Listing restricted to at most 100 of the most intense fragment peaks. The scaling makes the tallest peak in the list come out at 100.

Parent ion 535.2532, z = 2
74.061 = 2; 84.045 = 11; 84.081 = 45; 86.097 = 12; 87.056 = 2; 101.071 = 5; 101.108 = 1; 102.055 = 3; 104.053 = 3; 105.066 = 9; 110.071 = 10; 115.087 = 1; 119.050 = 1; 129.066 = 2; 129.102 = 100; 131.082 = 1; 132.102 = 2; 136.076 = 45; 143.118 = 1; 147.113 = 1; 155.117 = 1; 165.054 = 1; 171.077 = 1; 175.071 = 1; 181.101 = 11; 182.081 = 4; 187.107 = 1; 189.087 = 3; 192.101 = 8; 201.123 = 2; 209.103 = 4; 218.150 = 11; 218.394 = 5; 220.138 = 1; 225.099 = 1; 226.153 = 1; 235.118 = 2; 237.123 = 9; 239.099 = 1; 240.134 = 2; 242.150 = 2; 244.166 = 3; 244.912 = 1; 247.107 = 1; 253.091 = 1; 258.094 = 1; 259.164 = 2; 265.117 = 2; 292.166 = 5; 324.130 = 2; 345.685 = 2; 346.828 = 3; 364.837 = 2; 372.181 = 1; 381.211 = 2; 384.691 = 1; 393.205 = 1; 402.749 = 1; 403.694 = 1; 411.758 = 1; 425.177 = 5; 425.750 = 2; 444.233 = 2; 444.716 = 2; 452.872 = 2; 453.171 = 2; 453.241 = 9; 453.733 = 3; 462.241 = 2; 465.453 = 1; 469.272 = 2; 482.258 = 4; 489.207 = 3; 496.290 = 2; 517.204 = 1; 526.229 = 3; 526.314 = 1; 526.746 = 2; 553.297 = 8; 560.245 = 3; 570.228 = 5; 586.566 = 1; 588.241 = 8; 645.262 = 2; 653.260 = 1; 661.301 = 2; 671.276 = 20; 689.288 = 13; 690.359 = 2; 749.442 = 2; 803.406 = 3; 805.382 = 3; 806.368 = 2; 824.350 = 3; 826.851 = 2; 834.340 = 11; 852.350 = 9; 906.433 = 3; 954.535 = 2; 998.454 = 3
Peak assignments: immonium Y 136.076, immonium K-NH3 84.081, b6-H2O 671.276, b6 689.288, b7-H2O 834.340, y2 218.150, immonium H 110.071, a2 237.123, b7 852.350, b5 588.241, y5 553.297, internal-TDHA 425.177, b5-H2O 570.228, y4 482.258, y8 906.433, y7 805.382, a5 560.245, a4 489.207, y6 690.359, internal-DHA 324.130, b2 265.117, parent-NH3++ 526.746, y8-H2O++ 444.716, y2-NH3 201.123, immonium T 74.061, y6++ 345.685, y3 381.211, b4 517.204, immonium K 101.108, b2-H2O 247.107
Candidate: YTDHATYKA
Conf.: 0.99
Calculated mass: 1068.4876 Da; Precursor mass error: +3.9 ppm; Intensity explained: 45%; Bonds covered: 7 of 8; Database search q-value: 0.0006; Protein: Plexin-B2 (PLXNB2, O15031)

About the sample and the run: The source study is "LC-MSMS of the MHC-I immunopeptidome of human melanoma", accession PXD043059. The sample under study is from Homo sapiens. Digestion: none; peptides measured without protease treatment. Which instrument? orbitrap.